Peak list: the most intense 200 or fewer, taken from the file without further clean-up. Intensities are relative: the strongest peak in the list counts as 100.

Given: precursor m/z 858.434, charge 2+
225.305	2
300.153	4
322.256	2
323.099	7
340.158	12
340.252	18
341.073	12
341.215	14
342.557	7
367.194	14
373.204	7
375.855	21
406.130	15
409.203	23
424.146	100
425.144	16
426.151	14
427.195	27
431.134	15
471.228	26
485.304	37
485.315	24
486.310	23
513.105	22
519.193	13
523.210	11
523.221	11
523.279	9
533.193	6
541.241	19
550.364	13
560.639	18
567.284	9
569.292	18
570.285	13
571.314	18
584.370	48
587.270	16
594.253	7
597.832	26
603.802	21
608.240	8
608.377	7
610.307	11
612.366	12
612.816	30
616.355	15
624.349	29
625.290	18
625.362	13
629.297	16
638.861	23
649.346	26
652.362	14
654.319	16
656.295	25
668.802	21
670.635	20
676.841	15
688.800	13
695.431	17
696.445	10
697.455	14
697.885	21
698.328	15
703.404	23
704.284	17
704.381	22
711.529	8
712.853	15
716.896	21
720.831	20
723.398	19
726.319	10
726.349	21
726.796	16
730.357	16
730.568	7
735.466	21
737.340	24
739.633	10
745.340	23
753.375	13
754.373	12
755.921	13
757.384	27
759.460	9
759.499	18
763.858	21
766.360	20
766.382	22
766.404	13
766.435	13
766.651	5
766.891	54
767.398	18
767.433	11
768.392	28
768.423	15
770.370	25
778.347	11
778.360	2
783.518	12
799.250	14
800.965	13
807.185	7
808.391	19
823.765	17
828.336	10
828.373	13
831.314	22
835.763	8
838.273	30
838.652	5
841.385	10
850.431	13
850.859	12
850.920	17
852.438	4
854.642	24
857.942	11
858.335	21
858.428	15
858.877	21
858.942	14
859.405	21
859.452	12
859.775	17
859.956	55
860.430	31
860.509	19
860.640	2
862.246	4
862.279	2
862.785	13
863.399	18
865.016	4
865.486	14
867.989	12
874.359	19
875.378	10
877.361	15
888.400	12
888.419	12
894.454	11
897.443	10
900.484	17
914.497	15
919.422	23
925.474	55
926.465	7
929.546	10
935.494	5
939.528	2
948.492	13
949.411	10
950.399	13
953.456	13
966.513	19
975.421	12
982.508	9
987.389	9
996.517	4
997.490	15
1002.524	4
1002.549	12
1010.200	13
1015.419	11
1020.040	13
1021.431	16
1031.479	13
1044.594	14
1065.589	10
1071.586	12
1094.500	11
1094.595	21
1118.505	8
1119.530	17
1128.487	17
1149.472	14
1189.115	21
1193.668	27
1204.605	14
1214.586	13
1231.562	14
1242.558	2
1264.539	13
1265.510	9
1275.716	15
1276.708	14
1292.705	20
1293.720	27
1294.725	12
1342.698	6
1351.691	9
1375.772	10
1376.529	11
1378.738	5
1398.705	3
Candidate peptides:
#1 LLLLNQFHDVVTGSC[+57.0215] 0.80
Fragment matches: 323.10 [y3]; 340.25 [b3]; 406.13 [y4-H2O]; 424.15 [y4]; 523.21 [y5]; 550.36 [b5-NH3]; 688.80 [y12 2+]; 695.43 [b6]; 716.90 [b13-H2O 2+]; 745.34 [y13 2+]; 874.36 [y8]; 1021.43 [y9]; 1094.60 [b9]; 1149.47 [y10]; 1193.67 [b10]; 1275.72 [b11-NH3]; 1292.71 [b11]; 1375.77 [b12-H2O]

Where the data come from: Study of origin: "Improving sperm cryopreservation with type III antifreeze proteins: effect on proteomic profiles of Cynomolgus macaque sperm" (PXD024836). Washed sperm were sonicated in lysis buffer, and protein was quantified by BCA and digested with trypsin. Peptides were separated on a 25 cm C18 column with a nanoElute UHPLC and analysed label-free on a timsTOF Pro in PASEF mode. Sample conditions: organism: Macaca fascicularis; material: sperm. The enzyme used for digestion was trypsin. MS/MS acquired on timsTOF Pro.